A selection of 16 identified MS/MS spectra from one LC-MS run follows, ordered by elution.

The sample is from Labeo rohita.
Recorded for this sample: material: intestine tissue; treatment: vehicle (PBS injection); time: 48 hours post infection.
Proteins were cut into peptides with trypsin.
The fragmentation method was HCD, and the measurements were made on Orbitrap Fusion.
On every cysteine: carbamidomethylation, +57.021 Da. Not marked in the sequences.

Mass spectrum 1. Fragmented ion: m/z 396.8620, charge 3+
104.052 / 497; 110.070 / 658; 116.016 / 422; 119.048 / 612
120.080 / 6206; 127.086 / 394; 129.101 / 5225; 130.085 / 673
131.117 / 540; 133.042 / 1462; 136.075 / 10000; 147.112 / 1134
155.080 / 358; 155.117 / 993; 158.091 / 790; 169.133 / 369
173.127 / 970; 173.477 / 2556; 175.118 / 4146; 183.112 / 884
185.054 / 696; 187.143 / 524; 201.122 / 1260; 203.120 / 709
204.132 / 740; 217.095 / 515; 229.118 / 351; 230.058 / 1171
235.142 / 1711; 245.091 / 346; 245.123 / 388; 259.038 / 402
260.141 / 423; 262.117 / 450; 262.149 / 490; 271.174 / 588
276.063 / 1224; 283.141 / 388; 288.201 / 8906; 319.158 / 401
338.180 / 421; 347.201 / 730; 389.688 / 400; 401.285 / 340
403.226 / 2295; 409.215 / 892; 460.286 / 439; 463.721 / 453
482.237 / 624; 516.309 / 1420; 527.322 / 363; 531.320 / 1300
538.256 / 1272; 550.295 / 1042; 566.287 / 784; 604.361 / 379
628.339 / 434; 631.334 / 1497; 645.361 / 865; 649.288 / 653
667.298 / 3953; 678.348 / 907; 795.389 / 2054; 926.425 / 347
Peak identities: 175.118: y1 +R, 262.149: y2 +S, 409.215: y3 +F, 538.256: y4 +E, 667.298: y5 +E, 795.389: y6 +K, 926.425: y7 +M, 463.721: y7^2, 158.091: y1-NH3, 245.123: y2-NH3, 649.288: y5-H2O, 389.688: y6-NH3^2, 235.142: a2, 260.141: int(MK), 104.052: imm M, 120.080: imm F, 136.075: imm Y
Likeliest peptide: YVMKEEFSR
Assignment confidence: almost certain

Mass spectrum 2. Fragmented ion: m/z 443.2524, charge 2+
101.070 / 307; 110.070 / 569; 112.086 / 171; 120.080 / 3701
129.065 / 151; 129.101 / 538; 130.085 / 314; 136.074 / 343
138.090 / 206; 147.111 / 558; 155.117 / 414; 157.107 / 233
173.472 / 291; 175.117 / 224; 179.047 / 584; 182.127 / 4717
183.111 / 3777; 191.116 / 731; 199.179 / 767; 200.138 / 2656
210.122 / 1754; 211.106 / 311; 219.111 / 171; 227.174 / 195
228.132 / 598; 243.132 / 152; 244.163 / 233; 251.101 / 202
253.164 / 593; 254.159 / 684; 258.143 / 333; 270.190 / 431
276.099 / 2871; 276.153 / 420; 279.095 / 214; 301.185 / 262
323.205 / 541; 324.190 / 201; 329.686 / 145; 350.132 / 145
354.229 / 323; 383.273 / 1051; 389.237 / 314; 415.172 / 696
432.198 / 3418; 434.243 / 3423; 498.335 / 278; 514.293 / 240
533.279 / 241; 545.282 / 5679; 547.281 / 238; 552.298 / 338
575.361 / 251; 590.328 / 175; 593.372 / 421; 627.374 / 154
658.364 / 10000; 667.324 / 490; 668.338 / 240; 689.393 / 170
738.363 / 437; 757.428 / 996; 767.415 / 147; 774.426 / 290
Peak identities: 175.117: y1 +R, 432.198: y3 +PC, 545.282: y4 +L, 658.364: y5 +L, 329.686: y5^2, 228.132: b3 +LGG, 157.107: y1-H2O, 415.172: y3-NH3, 210.122: b3-H2O, 323.205: b4-H2O, 200.138: a3, 434.243: p-H2O^2, 199.179: int(LL-CO), 227.174: int(LL), 112.086: imm R-NH3
Likeliest peptide: LGGLLPCR
Assignment confidence: highly likely

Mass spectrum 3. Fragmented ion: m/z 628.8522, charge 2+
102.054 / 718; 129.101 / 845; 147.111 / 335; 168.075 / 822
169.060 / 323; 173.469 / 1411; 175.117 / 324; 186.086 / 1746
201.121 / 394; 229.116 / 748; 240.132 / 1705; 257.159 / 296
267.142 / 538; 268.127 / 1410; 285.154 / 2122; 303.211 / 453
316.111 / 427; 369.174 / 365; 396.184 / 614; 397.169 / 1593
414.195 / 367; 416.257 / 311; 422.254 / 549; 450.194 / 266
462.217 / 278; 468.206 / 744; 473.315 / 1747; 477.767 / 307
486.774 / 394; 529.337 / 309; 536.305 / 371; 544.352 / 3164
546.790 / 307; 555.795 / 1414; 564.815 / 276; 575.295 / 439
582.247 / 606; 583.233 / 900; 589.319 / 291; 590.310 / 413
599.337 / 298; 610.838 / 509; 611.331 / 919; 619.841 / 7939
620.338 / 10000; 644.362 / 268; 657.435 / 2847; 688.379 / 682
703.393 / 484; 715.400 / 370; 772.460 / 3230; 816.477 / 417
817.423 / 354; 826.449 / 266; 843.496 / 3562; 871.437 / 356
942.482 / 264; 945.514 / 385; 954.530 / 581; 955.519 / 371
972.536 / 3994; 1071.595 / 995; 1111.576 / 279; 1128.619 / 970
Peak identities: 147.111: y1 +K, 303.211: y2 +R, 473.315: y4 +GL, 544.352: y5 +A, 657.435: y6 +I, 772.460: y7 +D, 843.496: y8 +A, 422.254: y8^2, 972.536: y9 +E, 486.774: y9^2, 536.305: y10^2 +V, 1128.619: y11 +G, 564.815: y11^2, 186.086: b2 +QG, 285.154: b3 +V, 414.195: b4 +E, 555.795: b11^2, 129.101: y1-H2O, 954.530: y9-H2O, 955.519: y9-NH3, 477.767: y9-H2O^2, 168.075: b2-H2O, 169.060: b2-NH3, 267.142: b3-H2O, 268.127: b3-NH3, 396.184: b4-H2O, 397.169: b4-NH3, 468.206: b5-NH3, 582.247: b6-H2O, 583.233: b6-NH3, 546.790: b11-H2O^2, 257.159: a3, 619.841: p-H2O^2, 620.338: p-NH3^2, 201.121: int(VE-CO), 229.116: int(VE), 316.111: int(EAD), 102.054: imm E
Likeliest peptide: QGVEADIAGLRK
Assignment confidence: almost certain

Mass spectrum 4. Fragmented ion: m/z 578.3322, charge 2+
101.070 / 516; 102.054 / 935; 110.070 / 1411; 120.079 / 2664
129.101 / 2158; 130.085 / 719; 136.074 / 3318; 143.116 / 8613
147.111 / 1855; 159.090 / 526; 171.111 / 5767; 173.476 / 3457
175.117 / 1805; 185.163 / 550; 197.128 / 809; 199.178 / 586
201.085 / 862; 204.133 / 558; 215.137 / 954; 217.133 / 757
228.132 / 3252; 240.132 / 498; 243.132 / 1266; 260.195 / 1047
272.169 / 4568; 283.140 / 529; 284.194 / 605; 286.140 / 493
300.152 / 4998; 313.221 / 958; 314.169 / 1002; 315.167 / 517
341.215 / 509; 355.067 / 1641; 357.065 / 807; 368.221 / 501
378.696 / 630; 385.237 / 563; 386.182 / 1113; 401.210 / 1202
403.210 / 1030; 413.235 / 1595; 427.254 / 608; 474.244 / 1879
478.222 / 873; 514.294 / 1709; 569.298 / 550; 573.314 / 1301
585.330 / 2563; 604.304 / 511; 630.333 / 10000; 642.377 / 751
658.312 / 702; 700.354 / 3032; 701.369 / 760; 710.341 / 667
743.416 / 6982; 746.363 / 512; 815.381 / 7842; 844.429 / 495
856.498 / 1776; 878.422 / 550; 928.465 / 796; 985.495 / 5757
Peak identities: 175.117: y1 +R, 403.210: y3 +PM, 474.244: y4 +A, 573.314: y5 +V, 630.333: y6 +G, 743.416: y7 +L, 856.498: y8 +I, 171.111: b2 +VA, 300.152: b3 +E, 413.235: b4 +I, 386.182: y3-NH3, 143.116: a2, 228.132: int(GVA), 284.194: int(ILG), 314.169: int(AEI), 341.215: int(LGVA), 427.254: int(AEIL), 102.054: imm E
Likeliest peptide: VAEILGVAPMR
Assignment confidence: almost certain

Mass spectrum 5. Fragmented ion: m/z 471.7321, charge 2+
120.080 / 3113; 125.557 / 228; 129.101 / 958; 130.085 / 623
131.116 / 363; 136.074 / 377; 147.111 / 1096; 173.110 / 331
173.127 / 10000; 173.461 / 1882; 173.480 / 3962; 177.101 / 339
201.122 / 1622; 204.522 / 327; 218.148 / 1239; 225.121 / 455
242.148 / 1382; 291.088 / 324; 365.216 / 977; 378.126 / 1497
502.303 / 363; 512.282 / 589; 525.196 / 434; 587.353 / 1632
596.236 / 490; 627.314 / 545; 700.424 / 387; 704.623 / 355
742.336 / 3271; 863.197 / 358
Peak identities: 147.111: y1 +K, 218.148: y2 +A, 365.216: y3 +F, 512.282: y4 +F, 627.314: y5 +D, 742.336: y6 +D, 201.122: b2 +SL, 129.101: y1-H2O, 130.085: y1-NH3, 173.127: a2, 378.126: int(DDF), 525.196: int(DDFF), 120.080: imm F
Likeliest peptide: SLDDFFAK
Assignment confidence: almost certain

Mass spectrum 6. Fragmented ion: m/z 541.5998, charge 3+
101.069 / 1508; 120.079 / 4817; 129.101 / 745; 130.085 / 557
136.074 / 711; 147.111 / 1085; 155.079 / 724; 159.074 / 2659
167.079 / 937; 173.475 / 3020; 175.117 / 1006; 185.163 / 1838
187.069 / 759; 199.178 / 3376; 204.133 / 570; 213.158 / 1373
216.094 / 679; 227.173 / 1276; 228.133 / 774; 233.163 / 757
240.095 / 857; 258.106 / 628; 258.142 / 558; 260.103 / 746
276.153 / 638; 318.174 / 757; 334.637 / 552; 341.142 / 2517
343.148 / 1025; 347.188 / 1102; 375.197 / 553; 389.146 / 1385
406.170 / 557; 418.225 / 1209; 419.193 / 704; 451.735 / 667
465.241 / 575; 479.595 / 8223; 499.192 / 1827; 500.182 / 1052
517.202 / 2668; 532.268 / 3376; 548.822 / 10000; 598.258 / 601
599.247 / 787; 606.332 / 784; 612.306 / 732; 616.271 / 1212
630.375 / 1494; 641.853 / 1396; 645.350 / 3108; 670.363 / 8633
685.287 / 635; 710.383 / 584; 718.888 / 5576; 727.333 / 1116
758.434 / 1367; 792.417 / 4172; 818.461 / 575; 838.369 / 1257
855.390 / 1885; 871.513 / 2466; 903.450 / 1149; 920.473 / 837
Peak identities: 147.111: y1 +K, 276.153: y2 +E, 347.188: y3 +A, 418.225: y4 +A, 532.268: y5 +N, 645.350: y6 +L, 792.417: y7 +F, 920.473: y8 +Q, 260.103: b2 +QM, 389.146: b3 +E, 517.202: b4 +Q, 616.271: b5 +V, 129.101: y1-H2O, 130.085: y1-NH3, 258.142: y2-H2O, 903.450: y8-NH3, 451.735: y8-H2O^2, 499.192: b4-H2O, 598.258: b5-H2O, 599.247: b5-NH3, 685.287: b6-H2O, 101.069: a1, 375.197: int(FLN), 120.079: imm F
Likeliest peptide: QMEQVSQFLNAAEK
Assignment confidence: almost certain

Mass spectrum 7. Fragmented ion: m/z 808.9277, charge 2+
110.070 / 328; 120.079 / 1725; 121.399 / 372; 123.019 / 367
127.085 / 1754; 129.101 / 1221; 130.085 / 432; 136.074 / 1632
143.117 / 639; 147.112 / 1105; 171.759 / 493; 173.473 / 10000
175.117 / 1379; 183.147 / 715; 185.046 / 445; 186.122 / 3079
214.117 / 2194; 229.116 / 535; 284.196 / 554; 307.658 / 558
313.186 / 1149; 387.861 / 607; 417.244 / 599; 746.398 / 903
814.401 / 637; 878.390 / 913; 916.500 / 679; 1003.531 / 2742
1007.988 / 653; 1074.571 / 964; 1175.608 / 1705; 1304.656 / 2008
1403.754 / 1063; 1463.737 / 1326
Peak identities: 175.117: y1 +R, 417.244: y3 +IE, 746.398: y6 +TLD, 916.500: y8 +GI, 1003.531: y9 +S, 1074.571: y10 +A, 1175.608: y11 +T, 1304.656: y12 +E, 214.117: b2 +NV, 313.186: b3 +V, 186.122: a2, 229.116: int(VE)
Likeliest peptide: NVVETASGITLDIER
Assignment confidence: almost certain

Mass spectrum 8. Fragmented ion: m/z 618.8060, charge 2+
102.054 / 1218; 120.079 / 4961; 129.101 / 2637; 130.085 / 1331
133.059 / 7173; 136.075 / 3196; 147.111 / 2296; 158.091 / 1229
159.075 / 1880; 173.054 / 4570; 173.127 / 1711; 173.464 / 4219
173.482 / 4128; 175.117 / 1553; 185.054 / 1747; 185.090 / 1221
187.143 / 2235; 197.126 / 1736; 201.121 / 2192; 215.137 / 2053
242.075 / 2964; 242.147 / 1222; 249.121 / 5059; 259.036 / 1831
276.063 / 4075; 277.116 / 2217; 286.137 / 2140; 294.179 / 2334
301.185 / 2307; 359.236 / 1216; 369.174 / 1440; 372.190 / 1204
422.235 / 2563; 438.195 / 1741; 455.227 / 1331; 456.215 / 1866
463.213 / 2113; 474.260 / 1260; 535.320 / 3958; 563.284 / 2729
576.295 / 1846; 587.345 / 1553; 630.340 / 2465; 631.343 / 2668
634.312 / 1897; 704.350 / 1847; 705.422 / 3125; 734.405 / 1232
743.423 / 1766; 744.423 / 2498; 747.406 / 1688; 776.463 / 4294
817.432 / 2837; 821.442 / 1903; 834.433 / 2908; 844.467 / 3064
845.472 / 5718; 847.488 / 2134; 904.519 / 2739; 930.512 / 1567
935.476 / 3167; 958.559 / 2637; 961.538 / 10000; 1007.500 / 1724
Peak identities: 147.111: y1 +K, 294.179: y2 +F, 422.235: y4 +GA, 535.320: y5 +L, 705.422: y7 +AV, 776.463: y8 +A, 847.488: y9 +A, 904.519: y10 +G, 961.538: y11 +G, 276.063: b2 +DC, 129.101: y1-H2O, 130.085: y1-NH3, 242.147: int(AAV), 120.079: imm F
Likeliest peptide: DCGGAAAVLGAFK
Assignment confidence: almost certain

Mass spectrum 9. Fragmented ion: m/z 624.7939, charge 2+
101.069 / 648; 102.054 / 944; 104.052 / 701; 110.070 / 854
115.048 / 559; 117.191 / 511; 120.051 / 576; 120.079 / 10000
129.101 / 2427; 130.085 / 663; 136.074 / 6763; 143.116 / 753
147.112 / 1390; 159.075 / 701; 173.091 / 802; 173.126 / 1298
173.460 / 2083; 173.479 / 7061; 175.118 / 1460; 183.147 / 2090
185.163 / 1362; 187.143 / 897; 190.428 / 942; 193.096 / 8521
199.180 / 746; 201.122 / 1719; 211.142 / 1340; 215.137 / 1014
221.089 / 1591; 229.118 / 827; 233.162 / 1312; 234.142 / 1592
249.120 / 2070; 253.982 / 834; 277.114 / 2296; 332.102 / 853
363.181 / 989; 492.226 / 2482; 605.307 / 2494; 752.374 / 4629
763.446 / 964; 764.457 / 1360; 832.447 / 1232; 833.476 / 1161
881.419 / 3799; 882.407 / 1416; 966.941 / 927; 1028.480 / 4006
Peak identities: 147.112: y1 +K, 234.142: y2 +S, 363.181: y3 +E, 492.226: y4 +E, 605.307: y5 +I, 752.374: y6 +F, 881.419: y7 +E, 1028.480: y8 +F, 221.089: b2 +GY, 129.101: y1-H2O, 130.085: y1-NH3, 193.096: a2, 249.120: int(FE-CO), 277.114: int(FE), 102.054: imm E, 120.079: imm F, 136.074: imm Y
Likeliest peptide: GYFEFIEESK
Assignment confidence: almost certain

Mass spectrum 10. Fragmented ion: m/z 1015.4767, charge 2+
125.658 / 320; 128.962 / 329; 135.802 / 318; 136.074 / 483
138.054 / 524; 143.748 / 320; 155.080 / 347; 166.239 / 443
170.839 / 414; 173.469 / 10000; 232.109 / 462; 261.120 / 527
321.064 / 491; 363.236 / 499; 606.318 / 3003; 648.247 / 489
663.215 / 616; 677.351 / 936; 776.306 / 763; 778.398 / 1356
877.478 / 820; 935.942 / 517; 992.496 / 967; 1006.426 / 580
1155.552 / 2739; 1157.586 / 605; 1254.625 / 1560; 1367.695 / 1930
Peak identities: 606.318: y5, 677.351: y6 +A, 778.398: y7 +T, 877.478: y8 +V, 992.496: y9 +D, 1155.552: y10 +Y, 1254.625: y11 +V, 1367.695: y12 +L, 663.215: b6, 776.306: b7 +L, 321.064: int(CC), 136.074: imm Y
Likeliest peptide: GADCCVLVYDVTAPNTFK
Assignment confidence: highly likely

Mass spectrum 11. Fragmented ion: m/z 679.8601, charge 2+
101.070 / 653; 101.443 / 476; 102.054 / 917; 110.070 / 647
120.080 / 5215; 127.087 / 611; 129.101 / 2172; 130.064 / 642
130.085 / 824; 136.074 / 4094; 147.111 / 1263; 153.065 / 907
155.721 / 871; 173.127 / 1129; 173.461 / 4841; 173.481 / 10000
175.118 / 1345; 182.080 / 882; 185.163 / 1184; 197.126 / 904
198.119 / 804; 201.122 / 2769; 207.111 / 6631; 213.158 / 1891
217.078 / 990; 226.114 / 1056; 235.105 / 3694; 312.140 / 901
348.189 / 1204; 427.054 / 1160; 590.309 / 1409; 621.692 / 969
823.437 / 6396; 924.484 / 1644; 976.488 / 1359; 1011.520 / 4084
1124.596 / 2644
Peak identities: 175.118: y1 +R, 823.437: y6, 924.484: y7 +T, 1011.520: y8 +S, 1124.596: y9 +L, 235.105: b2 +SF, 348.189: b3 +L, 207.111: a2, 173.127: int(LS-CO), 201.122: int(LS), 101.070: imm Q, 120.080: imm F, 136.074: imm Y
Likeliest peptide: SFLSTPQFLYR
Assignment confidence: almost certain

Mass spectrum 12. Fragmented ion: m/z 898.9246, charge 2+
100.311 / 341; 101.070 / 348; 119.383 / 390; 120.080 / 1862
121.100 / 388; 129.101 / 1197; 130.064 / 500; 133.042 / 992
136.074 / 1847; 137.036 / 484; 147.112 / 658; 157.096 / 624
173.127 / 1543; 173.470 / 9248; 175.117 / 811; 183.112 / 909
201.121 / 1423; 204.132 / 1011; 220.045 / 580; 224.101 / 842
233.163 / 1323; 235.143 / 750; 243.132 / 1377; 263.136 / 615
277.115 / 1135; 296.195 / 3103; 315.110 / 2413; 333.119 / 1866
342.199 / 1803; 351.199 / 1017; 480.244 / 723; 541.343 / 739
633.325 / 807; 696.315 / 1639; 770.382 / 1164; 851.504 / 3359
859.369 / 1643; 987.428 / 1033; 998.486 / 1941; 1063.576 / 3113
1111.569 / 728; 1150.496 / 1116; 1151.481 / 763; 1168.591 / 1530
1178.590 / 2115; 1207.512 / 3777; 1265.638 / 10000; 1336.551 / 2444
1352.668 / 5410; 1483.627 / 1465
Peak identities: 147.112: y1 +K, 204.132: y2 +G, 351.199: y3 +F, 480.244: y4 +E, 696.315: y6 +SE, 859.369: y7 +Y, 987.428: y8 +Q, 1150.496: y9 +Y, 1207.512: y10 +G, 1336.551: y11 +E, 1483.627: y12 +F, 201.121: b2 +IS, 129.101: y1-H2O, 183.112: b2-H2O, 296.195: b3-H2O, 173.127: a2, 101.070: imm Q, 120.080: imm F, 136.074: imm Y
Likeliest peptide: ISLFEGYQYSEEFGK
Assignment confidence: almost certain
Probable second peptide in the scan: ELVYIDPDPNVPVGLR (2+, m/z 898.48): 175.117: y1, 243.132: b2, 342.199: b3, 541.343: y5, 851.504: y8, 1063.576: y10, 1352.668: b12

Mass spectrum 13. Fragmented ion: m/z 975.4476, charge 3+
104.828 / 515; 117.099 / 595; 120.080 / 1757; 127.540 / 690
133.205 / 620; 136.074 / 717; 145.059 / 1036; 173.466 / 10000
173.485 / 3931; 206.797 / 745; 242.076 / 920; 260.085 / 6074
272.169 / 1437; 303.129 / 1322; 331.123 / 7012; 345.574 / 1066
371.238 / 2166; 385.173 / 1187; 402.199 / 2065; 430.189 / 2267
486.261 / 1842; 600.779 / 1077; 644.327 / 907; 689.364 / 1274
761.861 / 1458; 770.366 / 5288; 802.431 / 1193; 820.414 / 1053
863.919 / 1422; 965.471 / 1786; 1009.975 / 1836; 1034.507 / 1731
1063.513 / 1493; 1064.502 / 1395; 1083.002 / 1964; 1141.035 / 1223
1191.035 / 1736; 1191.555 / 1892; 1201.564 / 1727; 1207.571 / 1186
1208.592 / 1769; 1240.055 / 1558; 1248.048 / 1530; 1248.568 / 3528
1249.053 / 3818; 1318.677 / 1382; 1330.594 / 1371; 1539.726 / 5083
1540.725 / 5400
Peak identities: 272.169: y2 +PR, 371.238: y3 +V, 486.261: y4 +D, 600.779: y10^2, 1539.726: y13 +PLE, 770.366: y13^2, 1248.048: y22^2, 145.059: b2 +SG, 260.085: b3 +D, 331.123: b4 +A, 430.189: b5 +V, 761.861: y13-NH3^2, 242.076: b3-H2O, 303.129: a4, 120.080: imm F, 1540.725: y13 13C
Likeliest peptide: SGDAVDTDFSGFSVPLEHSFEVDDVPR
Assignment confidence: highly likely

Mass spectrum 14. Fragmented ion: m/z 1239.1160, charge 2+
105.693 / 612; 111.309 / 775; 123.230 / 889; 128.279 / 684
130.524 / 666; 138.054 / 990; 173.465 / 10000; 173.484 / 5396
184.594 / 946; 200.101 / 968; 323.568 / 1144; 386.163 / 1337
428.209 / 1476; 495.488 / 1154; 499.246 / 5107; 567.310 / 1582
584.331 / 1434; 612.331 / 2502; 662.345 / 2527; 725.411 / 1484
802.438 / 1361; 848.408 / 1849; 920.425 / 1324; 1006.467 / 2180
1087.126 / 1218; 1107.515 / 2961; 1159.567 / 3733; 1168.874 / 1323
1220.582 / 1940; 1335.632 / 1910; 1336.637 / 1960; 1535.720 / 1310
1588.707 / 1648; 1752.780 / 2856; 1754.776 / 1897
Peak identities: 662.345: y6, 848.408: y8 +AD, 1006.467: y10 +SA, 1107.515: y11 +T, 1220.582: y12 +I, 1335.632: y13 +D, 1535.720: y15 +SI, 1752.780: y17 +GC, 428.209: b5, 499.246: b6 +A, 612.331: b7 +L, 725.411: b8 +L, 584.331: a7, 200.101: int(AGA), 1336.637: y13 13C
Likeliest peptide: ALDAGALLGCSIDITSAADSEAVTR
Assignment confidence: highly likely

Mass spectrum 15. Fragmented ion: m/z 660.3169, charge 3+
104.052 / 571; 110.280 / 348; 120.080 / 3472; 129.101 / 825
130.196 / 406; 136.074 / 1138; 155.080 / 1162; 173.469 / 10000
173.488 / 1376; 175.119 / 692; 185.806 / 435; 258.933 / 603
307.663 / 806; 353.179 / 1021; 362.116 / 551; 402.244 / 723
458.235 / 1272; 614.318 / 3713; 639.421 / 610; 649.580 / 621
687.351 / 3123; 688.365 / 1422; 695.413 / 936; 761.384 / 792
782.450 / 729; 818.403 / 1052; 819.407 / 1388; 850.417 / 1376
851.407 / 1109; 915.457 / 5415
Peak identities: 175.119: y1 +R, 402.244: y3 +NI, 614.318: y5 +PD, 307.663: y5^2, 761.384: y6 +F, 818.403: y7 +G, 915.457: y8 +P, 458.235: y8^2, 104.052: imm M, 120.080: imm F
Likeliest peptide: GGMDTFIDNLPGFPDNIR
Assignment confidence: highly likely

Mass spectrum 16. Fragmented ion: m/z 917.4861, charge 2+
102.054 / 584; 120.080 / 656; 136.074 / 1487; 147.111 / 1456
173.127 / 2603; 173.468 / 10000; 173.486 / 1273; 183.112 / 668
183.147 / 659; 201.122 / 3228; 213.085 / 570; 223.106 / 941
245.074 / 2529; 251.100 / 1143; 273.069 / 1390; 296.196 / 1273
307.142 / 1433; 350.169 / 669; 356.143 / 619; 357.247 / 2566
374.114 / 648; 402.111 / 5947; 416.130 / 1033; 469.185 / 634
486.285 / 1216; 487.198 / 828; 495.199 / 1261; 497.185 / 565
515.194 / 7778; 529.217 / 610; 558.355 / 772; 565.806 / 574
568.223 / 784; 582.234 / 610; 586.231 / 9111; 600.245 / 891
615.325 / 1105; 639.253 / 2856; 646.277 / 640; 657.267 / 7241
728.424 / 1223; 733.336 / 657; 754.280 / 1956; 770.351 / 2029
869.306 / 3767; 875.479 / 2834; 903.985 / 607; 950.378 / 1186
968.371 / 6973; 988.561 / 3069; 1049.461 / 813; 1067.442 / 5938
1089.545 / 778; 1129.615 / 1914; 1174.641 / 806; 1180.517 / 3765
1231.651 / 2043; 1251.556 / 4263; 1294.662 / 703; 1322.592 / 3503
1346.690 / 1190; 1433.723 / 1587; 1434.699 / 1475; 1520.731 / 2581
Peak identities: 147.111: y1 +K, 357.247: y3 +PL, 486.285: y4 +E, 615.325: y5 +E, 875.479: y7 +FL, 988.561: y8 +L, 1174.641: y9 +W, 1231.651: y10 +G, 1346.690: y11 +D, 1433.723: y12 +S, 201.122: b2 +IS, 183.112: b2-H2O, 296.196: b3-H2O, 173.127: a2, 356.143: int(EEP), 102.054: imm E, 120.080: imm F
Likeliest peptide: ISISSDGWLFLEEPLK
Assignment confidence: almost certain